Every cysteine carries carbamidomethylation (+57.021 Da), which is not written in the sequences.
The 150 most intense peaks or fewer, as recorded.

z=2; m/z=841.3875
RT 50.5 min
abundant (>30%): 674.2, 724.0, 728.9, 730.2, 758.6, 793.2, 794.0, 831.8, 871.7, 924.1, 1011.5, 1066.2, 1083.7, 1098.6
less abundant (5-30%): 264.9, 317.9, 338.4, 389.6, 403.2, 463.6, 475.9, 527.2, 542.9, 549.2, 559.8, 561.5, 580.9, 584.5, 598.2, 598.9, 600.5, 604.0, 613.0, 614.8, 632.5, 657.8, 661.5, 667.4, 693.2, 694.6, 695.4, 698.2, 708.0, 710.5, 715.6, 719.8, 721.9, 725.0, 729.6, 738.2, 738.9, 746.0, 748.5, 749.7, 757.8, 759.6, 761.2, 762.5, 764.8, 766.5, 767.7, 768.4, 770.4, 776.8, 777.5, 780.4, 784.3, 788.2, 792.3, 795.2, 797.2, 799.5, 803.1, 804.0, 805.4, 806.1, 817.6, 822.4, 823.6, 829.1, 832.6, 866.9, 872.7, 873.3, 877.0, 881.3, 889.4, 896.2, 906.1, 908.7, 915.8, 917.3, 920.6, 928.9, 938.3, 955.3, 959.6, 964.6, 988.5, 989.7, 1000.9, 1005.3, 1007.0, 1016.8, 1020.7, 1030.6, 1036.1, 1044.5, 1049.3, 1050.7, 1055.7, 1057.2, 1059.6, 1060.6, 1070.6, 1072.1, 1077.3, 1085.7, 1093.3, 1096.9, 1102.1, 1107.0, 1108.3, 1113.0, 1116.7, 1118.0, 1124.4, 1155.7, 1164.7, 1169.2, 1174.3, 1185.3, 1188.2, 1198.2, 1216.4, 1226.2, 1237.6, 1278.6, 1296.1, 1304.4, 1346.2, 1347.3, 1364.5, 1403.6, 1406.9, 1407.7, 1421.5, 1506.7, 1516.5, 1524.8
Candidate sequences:
- LAWFAGFMPCDNPR (highly likely)
PTMs: only the fixed ones | Chemical formula: C77H108N20O19S2 | Calculated monoisotopic mass: 1680.7541 Da | Precursor error: +3.8 ppm | Share of listed intensity explained: 7% | Cleavages seen: 4 of 13 | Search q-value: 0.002 | Source protein: Peptidoglycan glycosyltransferase (Amuc_0514, B2UNY2) | Residues whose order the peaks leave open: L1-A5, P9-R14
Fragment assignments: 924.1 b(8); 793.2 b(7); 1093.3 y(9); 1036.1 y(8); 906.1 b(8)-H2O

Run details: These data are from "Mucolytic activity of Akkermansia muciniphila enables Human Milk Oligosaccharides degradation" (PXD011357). The sample originates from Akkermansia muciniphila ATCC BAA-835. Conditions of this sample: strain: Muc T (ATCC BAA-835); material: cells; genotype: wild type; medium: basal medium with 0.5% purified mucin; time: 15 h. Enzymatic digestion was performed using trypsin. The mass spectrometer used was LTQ Orbitrap, with CID as the fragmentation method. Expect fragment mass errors of up to 0.5 m/z.